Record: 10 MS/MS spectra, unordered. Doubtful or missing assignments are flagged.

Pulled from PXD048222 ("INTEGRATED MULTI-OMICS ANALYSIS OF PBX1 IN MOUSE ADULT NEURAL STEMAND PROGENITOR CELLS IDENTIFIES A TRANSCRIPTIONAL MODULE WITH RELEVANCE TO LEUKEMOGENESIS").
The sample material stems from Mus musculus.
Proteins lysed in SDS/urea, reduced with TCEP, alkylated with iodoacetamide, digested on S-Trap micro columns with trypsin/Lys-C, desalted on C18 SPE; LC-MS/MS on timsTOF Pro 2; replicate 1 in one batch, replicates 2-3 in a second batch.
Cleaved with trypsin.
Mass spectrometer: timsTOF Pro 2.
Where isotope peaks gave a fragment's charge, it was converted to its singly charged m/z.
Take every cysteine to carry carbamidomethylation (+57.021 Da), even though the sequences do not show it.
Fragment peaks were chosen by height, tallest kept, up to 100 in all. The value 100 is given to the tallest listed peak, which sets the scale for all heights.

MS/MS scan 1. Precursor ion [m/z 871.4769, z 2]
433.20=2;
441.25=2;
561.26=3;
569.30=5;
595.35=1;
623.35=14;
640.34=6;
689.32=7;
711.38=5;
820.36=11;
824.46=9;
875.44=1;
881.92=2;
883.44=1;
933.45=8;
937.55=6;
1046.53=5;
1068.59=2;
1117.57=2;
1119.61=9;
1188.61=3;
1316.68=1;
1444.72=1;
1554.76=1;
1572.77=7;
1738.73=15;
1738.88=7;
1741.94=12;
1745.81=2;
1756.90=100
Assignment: AGPVQAVPPPPPVATESK (50%); or anything else (50%)
Measured neutral mass: 1740.939 Da
Fragment assignments: 595.35 (a7) | 623.35 (b7) | 1119.61 (y11) | 1741.94 (prec)

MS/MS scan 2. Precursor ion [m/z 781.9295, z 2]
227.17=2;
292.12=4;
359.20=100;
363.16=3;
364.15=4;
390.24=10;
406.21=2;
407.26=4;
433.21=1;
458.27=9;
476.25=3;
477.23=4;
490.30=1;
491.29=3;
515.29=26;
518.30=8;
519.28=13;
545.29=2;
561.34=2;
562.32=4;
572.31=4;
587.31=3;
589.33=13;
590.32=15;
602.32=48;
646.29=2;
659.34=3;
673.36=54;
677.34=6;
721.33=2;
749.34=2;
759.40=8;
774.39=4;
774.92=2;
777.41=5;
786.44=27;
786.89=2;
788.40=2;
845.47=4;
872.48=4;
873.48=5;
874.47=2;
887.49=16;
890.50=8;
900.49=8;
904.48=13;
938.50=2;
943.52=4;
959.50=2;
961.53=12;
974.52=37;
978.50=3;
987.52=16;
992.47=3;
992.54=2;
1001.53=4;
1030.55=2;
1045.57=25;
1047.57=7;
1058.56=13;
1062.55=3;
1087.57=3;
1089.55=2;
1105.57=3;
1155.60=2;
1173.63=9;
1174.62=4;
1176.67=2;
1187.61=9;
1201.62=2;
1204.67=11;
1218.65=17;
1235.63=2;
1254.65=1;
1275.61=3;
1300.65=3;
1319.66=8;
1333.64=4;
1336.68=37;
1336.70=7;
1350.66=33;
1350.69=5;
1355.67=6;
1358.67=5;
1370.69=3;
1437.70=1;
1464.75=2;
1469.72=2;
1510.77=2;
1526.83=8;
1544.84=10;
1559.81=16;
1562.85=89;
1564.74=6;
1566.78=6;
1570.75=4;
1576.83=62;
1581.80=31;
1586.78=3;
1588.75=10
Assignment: unassigned
Measured neutral mass: 1561.844 Da

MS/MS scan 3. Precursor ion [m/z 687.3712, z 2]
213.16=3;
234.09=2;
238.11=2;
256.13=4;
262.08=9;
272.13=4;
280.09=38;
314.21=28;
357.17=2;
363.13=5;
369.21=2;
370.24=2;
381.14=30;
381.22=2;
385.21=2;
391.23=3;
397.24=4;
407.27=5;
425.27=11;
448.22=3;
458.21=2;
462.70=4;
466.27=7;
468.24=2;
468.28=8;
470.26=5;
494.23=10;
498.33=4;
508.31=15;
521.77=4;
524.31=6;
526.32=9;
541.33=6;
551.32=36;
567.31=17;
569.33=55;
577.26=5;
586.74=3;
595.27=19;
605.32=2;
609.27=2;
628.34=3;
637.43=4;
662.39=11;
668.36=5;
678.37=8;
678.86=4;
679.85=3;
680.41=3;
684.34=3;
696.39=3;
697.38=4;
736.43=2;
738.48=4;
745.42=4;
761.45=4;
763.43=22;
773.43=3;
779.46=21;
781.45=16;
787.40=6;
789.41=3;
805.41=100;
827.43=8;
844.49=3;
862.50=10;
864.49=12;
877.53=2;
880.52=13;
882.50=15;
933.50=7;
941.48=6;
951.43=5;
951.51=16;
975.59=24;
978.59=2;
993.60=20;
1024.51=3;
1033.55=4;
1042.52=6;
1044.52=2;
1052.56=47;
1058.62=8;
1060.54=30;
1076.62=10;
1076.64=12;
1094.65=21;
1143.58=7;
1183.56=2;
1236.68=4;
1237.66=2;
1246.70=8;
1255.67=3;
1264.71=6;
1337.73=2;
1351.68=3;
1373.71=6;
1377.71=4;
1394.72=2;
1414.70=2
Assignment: LVTPTGPLTLTCT (70%); or LVTPTPGLTLTCT (5%); or anything else (25%)
These differ by one swap of neighbours.
Measured neutral mass: 1372.728 Da
Fragment assignments (first sequence): 213.16 (b2) | 262.08 (y2-H2O) | 280.09 (y2) | 314.21 (b3) | 357.17 (TPTG internal) | 363.13 (y3-H2O) | 369.21 (TGPL internal) | 381.14 (y3) | 425.27 (PLTL internal) | 466.27 (PTGPL internal) | 494.23 (y4) | 526.32 (PLTLT internal) | 541.33 (a6) | 551.32 (b6-H2O) | 567.31 (PTGPLT internal) | 569.33 (b6) | 577.26 (y5-H2O) | 595.27 (y5) | 678.86 (prec-NH3 2+) | 761.45 (b8-H2O) | 779.46 (b8) | 787.40 (y7-H2O) | 805.41 (y7) | 862.50 (b9-H2O) | 880.52 (b9) | 975.59 (b10-H2O) | 993.60 (b10) | 1042.52 (y10-H2O) | 1060.54 (y10) | 1076.64 (b11-H2O) | 1094.65 (b11) | 1143.58 (y11-H2O) | 1236.68 (b12-H2O)

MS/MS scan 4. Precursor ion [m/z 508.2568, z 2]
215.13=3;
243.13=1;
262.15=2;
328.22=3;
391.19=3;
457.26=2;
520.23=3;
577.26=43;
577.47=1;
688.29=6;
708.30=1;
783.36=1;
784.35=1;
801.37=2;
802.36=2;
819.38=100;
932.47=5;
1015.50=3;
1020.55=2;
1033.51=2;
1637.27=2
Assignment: T(-h2o)LLEGEESR (90%)
Elemental formula: C42H70N12O17; Bonds covered: 5 of 8; Measured neutral mass: 1014.499 Da
Fragment assignments: 391.19 (y3) | 520.23 (y4) | 577.26 (y5) | 688.29 (y6-H2O) | 801.37 (y7-H2O) | 802.36 (y7-NH3) | 819.38 (y7) | 932.47 (y8) | 1015.50 (prec)

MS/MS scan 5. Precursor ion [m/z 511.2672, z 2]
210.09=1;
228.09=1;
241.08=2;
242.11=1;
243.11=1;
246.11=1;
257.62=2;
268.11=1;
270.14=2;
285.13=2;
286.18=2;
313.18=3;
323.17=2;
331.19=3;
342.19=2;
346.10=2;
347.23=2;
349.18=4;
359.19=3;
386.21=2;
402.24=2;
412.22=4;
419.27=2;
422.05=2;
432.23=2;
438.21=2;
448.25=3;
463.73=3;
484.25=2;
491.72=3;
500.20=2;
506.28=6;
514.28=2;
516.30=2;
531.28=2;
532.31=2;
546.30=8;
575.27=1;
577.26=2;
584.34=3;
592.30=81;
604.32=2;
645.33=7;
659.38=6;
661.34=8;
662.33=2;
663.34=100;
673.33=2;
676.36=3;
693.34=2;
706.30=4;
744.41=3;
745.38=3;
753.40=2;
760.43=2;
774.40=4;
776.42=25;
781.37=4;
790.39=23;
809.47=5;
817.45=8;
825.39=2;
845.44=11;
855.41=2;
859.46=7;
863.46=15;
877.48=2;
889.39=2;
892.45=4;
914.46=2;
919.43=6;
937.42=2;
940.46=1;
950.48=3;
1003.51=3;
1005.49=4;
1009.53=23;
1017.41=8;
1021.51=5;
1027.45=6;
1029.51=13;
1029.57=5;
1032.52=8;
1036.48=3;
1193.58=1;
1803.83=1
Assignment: ASSLASGVSSR (75%); or anything else (25%)
Measured neutral mass: 1020.520 Da
Fragment assignments: 228.09 (b3-H2O) | 246.11 (b3) | 323.17 (y7-H2O 2+) | 331.19 (a4) | 349.18 (y3) | 359.19 (b4) | 412.22 (b5-H2O) | 432.23 (y9 2+) | 448.25 (y4) | 592.30 (y6) | 645.33 (y7-H2O) | 663.34 (y7) | 776.42 (y8) | 845.44 (y9-H2O) | 863.46 (y9) | 950.48 (y10)

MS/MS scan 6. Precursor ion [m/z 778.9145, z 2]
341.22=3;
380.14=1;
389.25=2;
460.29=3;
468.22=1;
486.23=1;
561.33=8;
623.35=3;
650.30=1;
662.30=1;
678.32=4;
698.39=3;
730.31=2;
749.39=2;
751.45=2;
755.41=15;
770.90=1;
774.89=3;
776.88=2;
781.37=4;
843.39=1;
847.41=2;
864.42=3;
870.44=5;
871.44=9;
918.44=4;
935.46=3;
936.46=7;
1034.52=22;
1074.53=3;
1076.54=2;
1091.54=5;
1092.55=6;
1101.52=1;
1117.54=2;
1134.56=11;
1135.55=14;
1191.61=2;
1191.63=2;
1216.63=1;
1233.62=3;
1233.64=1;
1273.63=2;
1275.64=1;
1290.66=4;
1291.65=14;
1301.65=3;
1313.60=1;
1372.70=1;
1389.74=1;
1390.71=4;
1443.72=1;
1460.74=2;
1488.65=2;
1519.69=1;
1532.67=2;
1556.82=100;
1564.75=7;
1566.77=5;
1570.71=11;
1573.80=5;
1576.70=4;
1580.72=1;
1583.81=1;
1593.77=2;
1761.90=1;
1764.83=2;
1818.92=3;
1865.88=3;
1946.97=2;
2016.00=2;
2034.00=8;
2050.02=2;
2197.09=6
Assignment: LAW(diox)FQQKPGQPPK (40%); or anything else (60%)
Measured neutral mass: 1555.814 Da
Fragment assignments: 341.22 (y3) | 623.35 (y6) | 678.32 (b5) | 751.45 (y7) | 1216.63 (b10) | 1372.70 (y11) | 1443.72 (y12) | 1556.82 (prec)

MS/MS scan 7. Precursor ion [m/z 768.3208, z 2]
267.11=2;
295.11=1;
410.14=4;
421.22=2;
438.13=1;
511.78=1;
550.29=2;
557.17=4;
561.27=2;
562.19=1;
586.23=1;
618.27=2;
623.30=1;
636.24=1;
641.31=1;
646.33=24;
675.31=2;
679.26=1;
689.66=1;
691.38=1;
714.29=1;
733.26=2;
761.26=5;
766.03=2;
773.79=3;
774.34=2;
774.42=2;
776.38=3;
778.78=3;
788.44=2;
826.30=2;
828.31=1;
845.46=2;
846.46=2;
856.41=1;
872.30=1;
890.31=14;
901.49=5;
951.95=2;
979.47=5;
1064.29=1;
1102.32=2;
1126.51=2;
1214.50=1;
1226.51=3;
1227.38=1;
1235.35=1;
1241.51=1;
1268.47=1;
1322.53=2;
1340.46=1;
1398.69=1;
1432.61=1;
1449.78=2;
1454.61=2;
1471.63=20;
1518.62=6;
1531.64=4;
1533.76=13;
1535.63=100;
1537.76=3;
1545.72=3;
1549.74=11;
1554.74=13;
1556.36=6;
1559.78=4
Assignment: M(diox)FDMGFEPQVM(ox)R (20%); or MFDM(diox)GFEPQVM(ox)R (20%); or anything else (60%)
Positional isomers that this scan does not fully resolve.
Measured neutral mass: 1534.627 Da
Fragment assignments (first sequence): 421.22 (y3) | 557.17 (b4) | 646.33 (y5) | 733.26 (a6) | 761.26 (b6) | 872.30 (b7-H2O) | 890.31 (b7) | 979.47 (y8) | 1214.50 (b10) | 1535.63 (prec)

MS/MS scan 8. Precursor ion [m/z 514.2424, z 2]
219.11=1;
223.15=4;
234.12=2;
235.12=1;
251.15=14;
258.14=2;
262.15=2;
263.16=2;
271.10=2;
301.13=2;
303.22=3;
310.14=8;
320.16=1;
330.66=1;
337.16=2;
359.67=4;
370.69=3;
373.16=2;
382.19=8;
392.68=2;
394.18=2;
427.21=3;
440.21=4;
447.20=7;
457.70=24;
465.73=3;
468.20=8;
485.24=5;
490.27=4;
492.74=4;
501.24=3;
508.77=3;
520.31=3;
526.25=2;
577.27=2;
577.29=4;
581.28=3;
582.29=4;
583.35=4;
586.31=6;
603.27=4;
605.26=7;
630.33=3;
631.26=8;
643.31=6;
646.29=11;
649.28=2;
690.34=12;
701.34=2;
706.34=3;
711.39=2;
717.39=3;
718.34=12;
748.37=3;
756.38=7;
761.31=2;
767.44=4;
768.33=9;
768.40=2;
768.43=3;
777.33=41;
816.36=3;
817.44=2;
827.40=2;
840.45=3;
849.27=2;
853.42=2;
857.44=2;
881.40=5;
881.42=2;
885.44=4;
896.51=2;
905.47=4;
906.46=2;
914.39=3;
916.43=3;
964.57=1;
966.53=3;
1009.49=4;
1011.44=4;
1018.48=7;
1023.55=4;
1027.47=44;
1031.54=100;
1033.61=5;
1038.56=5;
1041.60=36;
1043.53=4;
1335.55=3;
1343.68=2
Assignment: LHMAQHYQ (98%)
Elemental formula: C45H66N14O12S; Bonds covered: 6 of 7; Measured neutral mass: 1026.470 Da
Fragment assignments: 223.15 (a2) | 251.15 (b2) | 310.14 (y2) | 337.16 (AQH internal) | 359.67 (b6 2+) | 382.19 (b3) | 447.20 (y3) | 457.70 (y7 2+) | 468.20 (HMAQ internal) | 581.28 (b5) | 646.29 (y5) | 690.34 (a6) | 718.34 (b6) | 777.33 (y6) | 881.40 (b7) | 914.39 (y7) | 1027.47 (prec)

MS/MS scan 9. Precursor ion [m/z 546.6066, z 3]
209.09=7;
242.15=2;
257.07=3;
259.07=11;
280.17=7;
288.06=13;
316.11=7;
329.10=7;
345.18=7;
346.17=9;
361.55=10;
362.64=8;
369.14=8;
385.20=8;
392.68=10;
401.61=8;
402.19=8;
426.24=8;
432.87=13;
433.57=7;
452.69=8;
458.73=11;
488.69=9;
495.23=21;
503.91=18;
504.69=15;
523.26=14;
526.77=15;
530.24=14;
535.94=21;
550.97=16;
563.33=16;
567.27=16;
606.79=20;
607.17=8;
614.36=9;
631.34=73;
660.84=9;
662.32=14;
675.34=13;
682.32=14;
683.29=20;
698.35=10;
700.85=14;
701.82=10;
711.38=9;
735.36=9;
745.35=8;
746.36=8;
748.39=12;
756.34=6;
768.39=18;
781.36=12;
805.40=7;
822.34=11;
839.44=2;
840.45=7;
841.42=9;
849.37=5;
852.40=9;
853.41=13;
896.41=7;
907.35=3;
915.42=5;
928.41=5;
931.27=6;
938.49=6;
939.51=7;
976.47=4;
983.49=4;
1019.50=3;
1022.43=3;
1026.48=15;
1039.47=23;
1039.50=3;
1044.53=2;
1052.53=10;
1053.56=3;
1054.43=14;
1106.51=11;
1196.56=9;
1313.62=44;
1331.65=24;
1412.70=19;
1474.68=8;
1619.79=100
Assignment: QPVTCNVAHPATNTK (99%)
Elemental formula: C68H112N22O23S; Bonds covered: 9 of 14; Measured neutral mass: 1636.798 Da
Fragment assignments: 209.09 (b2-NH3) | 345.18 (y3-NH3) | 426.24 (b4) | 495.23 (b9-H2O 2+) | 526.77 (y10 2+) | 606.79 (y11 2+) | 631.34 (y6) | 683.29 (b6-NH3) | 698.35 (y13-NH3 2+) | 746.36 (b14 2+) | 768.39 (y7) | 781.36 (b7-H2O) | 839.44 (y8) | 852.40 (b8-H2O) | 938.49 (y9) | 1052.53 (y10) | 1313.62 (y12) | 1412.70 (y13) | 1474.68 (b14-NH3)

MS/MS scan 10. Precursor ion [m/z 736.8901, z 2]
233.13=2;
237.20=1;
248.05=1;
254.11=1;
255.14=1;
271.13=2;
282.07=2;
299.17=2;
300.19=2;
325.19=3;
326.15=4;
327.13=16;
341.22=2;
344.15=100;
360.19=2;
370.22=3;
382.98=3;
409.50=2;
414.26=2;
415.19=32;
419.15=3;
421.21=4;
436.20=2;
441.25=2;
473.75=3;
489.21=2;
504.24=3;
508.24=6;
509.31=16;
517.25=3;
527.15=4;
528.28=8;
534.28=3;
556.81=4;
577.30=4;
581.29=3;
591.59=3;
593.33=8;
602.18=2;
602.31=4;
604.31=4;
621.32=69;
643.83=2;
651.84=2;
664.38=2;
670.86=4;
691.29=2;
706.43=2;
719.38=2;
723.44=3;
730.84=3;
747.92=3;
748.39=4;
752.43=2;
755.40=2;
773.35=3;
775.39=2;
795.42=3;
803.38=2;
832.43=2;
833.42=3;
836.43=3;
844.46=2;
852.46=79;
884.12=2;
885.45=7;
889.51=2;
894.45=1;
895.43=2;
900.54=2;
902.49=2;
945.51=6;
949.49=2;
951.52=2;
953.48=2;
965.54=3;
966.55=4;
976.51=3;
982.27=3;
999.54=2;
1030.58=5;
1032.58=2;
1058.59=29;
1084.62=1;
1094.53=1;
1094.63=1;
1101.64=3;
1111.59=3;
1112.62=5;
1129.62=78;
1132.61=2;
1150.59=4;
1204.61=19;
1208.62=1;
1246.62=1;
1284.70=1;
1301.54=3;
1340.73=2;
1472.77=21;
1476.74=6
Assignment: DKYTLPGGLLAPGGN (99%)
Elemental formula: C66H105N17O21; Bonds covered: 9 of 14; Measured neutral mass: 1471.766 Da
Fragment assignments: 325.19 (LPGG internal) | 326.15 (y4-H2O) | 327.13 (y4-NH3) | 344.15 (y4) | 415.19 (y5) | 508.24 (b4) | 509.31 (PGGLLA internal) | 528.28 (y6) | 593.33 (a5) | 621.32 (b5) | 670.86 (b14 2+) | 755.40 (y9) | 775.39 (b7) | 832.43 (b8) | 852.46 (y10) | 945.51 (b9) | 965.54 (y11) | 1058.59 (b10) | 1129.62 (b11) | 1340.73 (b14) | 1472.77 (prec)